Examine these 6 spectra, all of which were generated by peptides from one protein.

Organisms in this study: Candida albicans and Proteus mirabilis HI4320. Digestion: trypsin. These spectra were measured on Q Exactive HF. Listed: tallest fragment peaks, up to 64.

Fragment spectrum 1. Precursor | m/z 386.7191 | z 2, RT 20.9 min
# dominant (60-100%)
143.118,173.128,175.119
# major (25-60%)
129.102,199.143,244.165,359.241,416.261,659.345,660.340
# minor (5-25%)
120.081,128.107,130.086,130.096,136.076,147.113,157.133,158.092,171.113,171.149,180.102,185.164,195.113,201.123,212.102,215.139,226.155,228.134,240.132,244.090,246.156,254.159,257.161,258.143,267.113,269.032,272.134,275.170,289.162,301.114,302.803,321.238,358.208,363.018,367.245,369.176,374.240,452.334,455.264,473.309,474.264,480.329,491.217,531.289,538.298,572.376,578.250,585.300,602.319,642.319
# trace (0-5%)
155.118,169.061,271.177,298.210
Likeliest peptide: LGQDLAR, very high
Identified fragments:
mz,ion
175.119,y1
246.156,y2
359.241,y3
474.264,y4
602.319,y5
659.345,y6
171.113,b2
158.092,y1-17
585.300,y5-17
642.319,y6-17
143.118,a2
271.177,a3
301.114,int. GQD
Likely interfering peptide: RPILVSSDNR (3+), giving b2 254.159, y2 289.162, b3 367.245, b4 480.329, y4 491.217, y5 578.250

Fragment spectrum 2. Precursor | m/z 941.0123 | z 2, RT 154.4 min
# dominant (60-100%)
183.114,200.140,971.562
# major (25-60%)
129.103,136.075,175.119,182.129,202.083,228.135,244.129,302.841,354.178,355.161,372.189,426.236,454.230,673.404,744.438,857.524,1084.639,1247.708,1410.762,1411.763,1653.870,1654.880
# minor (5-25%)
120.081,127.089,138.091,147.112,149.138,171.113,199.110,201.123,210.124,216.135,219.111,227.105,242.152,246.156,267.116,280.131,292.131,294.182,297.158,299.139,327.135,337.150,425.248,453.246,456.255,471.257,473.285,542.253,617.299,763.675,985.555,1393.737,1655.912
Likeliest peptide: QVSGVYYINLASLNIAR, very high
Identified fragments:
mz,ion
175.119,y1
246.156,y2
473.285,y4
673.404,y6
744.438,y7
857.524,y8
971.562,y9
1084.639,y10
1247.708,y11
1410.762,y12
228.135,b2
372.189,b4
471.257,b5
456.255,y4-17
1393.737,y12-17
210.124,b2-18
297.158,b3-18
354.178,b4-18
355.161,b4-17
453.246,b5-18
454.230,b5-17
617.299,b6-17
200.140,a2
183.114,int. SL-18
201.123,int. SL
244.129,int. VSG
299.139,int. YY-28
327.135,int. YY
136.075,Imm-Y
1411.763,y12 13C

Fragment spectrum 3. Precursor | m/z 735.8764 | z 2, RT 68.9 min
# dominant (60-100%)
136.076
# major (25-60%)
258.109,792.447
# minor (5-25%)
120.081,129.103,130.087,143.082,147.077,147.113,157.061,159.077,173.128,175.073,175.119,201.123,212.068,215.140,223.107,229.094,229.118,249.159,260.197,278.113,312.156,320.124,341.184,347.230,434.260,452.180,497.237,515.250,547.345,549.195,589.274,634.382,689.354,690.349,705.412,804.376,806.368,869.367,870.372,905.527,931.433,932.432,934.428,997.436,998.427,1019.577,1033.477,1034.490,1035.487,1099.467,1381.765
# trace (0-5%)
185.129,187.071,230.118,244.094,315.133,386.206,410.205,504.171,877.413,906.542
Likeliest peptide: SSYNNISASISSIK, very high
Identified fragments:
mz,ion
147.113,y1
260.197,y2
347.230,y3
434.260,y4
547.345,y5
634.382,y6
705.412,y7
792.447,y8
905.527,y9
1019.577,y10
175.073,b2
452.180,b4
129.103,y1-18
130.087,y1-17
157.061,b2-18
320.124,b3-18
549.195,b5-17
147.077,a2
386.206,int. NISA
136.076,Imm-Y

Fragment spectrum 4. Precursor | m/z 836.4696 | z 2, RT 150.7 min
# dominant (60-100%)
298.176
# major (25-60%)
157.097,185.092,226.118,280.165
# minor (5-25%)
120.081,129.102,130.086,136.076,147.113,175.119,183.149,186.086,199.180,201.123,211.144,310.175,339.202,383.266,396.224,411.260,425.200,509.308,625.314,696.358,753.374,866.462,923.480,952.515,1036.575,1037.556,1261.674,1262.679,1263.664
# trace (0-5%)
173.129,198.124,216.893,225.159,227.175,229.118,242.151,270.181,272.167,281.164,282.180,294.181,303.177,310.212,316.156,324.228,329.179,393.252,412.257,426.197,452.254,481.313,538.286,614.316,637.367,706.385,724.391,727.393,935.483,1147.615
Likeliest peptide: SPLLPQLGLGASIDYK, very high
Identified fragments:
mz,ion
147.113,y1
310.175,y2
425.200,y3
538.286,y4
625.314,y5
696.358,y6
753.374,y7
866.462,y8
923.480,y9
1036.575,y10
1261.674,y12
185.092,b2
298.176,b3
411.260,b4
129.102,y1-18
130.086,y1-17
280.165,b3-18
393.252,b4-18
157.097,a2
270.181,a3
383.266,a4
173.129,int. SI-28
183.149,int. PL-28
198.124,int. PQ-28
199.180,int. LL-28
201.123,int. SI
211.144,int. PL
226.118,int. PQ
227.175,int. LL
229.118,int. ID
242.151,int. QL
324.228,int. PLL
329.179,int. LGAS
339.202,int. LPQ
396.224,int. PQLG
412.257,int. QLGL
509.308,int. PQLGL
136.076,Imm-Y
1262.679,y12 13C

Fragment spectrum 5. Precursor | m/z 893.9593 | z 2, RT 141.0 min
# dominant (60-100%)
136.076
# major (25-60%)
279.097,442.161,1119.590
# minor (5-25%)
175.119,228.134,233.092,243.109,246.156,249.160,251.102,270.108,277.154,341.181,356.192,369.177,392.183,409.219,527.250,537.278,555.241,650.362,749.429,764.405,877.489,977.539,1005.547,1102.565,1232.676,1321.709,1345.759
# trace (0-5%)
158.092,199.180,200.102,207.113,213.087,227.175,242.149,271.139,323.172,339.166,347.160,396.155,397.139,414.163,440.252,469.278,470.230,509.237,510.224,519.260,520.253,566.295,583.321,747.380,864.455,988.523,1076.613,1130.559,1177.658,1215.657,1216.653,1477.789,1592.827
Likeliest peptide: YDYLINQLNIQYAR, very high
Identified fragments:
mz,ion
175.119,y1
246.156,y2
409.219,y3
537.278,y4
650.362,y5
764.405,y6
877.489,y7
1005.547,y8
1119.590,y9
1232.676,y10
1345.759,y11
279.097,b2
442.161,b3
555.241,b4
158.092,y1-17
520.253,y4-17
747.380,y6-17
988.523,y8-17
1102.565,y9-17
1215.657,y10-17
251.102,a2
414.163,a3
527.250,a4
199.180,int. LI-28
227.175,int. LI
228.134,int. IN
242.149,int. QL
243.109,int. NQ
249.160,int. YL-28
277.154,int. YL
356.192,int. INQ
392.183,int. DYL
469.278,int. LINQ
136.076,Imm-Y
1216.653,y10-17 13C

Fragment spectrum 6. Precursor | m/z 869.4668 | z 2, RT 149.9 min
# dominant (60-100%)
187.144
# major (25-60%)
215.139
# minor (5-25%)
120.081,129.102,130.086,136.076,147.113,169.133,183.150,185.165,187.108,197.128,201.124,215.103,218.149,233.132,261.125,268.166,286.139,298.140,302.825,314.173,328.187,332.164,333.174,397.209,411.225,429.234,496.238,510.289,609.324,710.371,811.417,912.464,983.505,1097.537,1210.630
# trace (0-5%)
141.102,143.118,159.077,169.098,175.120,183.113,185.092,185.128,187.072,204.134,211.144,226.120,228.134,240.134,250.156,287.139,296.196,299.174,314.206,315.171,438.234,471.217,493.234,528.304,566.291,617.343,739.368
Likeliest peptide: TIVDVLNATTTLYDAK, very high
Identified fragments:
mz,ion
147.113,y1
218.149,y2
333.174,y3
496.238,y4
609.324,y5
710.371,y6
811.417,y7
912.464,y8
983.505,y9
1097.537,y10
1210.630,y11
215.139,b2
314.206,b3
429.234,b4
528.304,b5
129.102,y1-18
130.086,y1-17
201.124,y2-17
315.171,y3-18
197.128,b2-18
296.196,b3-18
411.225,b4-18
510.289,b5-18
187.144,a2
159.077,int. DA-28
187.072,int. DA
187.108,int. VD-28
215.103,int. VD
228.134,int. LN
314.173,int. VDV
328.187,int. IVD
136.076,Imm-Y

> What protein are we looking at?
Outer membrane protein TolC (tolC, B4EW37, Proteus mirabilis).

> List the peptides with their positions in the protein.
SPLLPQLGLGASIDYK (58-73), QVSGVYYINLASLNIAR (206-222), LGQDLAR (250-256), SSYNNISASISSIK (351-364), TIVDVLNATTTLYDAK (390-405), YDYLINQLNIQYAR (413-426).

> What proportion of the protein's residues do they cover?
Residues covered: 84; residues in the protein: 465; coverage: 18%.